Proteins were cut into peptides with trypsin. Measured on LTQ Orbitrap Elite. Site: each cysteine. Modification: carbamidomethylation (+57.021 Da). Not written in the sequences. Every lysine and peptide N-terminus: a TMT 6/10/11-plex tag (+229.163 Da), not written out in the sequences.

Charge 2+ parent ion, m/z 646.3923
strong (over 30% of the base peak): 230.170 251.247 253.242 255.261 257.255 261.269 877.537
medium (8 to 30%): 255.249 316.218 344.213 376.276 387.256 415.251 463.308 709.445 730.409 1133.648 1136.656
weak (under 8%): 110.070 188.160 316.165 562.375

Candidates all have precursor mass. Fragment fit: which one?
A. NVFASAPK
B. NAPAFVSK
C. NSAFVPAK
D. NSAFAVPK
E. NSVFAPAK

B, peptide NAPAFVSK. Series b and y, matched ions: 2 for A, 8 for B, 2 for C, 2 for D and 2 for E.

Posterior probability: 99%
Ions assigned: 230.170 -> tag ion, 316.165 -> internal-PAF, 316.218 -> a1, 344.213 -> b1, 376.276 -> y1, 387.256 -> a2, 415.251 -> b2, 463.308 -> y2, 562.375 -> y3, 709.445 -> y4, 730.409 -> b5, 877.537 -> y6